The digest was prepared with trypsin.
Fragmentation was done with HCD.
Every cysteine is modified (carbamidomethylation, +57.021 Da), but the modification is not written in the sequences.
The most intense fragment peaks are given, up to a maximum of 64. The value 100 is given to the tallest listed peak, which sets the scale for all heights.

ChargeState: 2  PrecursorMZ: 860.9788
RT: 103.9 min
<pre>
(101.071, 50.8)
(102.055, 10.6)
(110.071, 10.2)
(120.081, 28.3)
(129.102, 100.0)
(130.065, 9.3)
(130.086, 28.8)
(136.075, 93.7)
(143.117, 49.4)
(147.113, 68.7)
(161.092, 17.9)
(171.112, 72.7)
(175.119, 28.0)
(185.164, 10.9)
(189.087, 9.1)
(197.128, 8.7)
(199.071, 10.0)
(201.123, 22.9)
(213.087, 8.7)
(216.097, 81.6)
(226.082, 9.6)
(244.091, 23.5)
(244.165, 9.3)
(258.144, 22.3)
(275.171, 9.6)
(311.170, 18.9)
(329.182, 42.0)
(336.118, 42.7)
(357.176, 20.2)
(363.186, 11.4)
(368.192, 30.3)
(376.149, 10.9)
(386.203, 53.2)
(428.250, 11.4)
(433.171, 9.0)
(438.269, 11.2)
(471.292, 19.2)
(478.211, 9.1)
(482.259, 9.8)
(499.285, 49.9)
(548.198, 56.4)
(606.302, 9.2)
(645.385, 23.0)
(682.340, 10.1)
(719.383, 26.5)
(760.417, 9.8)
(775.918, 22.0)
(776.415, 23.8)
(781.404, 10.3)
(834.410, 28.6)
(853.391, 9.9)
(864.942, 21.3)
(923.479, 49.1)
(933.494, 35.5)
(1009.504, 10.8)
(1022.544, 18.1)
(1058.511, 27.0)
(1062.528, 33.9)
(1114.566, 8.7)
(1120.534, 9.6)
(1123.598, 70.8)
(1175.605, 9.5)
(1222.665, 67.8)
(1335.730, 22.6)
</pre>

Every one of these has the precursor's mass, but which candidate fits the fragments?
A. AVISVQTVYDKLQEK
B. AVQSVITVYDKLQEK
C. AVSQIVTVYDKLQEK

Result: C, AVSQIVTVYDKLQEK. Matched b and y ions: 9 for A, 10 for B and 13 for C.

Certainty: 0.99
Peak assignments: 101.071 (imm. Q), 102.055 (imm. E), 129.102 (y1-H2O), 130.086 (y1-NH3), 136.075 (imm. Y), 143.117 (a2), 147.113 (y1), 171.112 (b2), 201.123 (internal VT), 216.097 (internal SQ), 258.144 (b3), 311.170 (internal SQI-H2O), 329.182 (internal SQI), 368.192 (b4-H2O), 386.203 (b4), 428.250 (internal VSQI), 471.292 (a5), 482.259 (b5-NH3), 499.285 (b5), 645.385 (y5), 760.417 (y6), 775.918 (y13++), 776.415 (y13++ M+1), 923.479 (y7), 1022.544 (y8), 1123.598 (y9), 1222.665 (y10), 1335.730 (y11)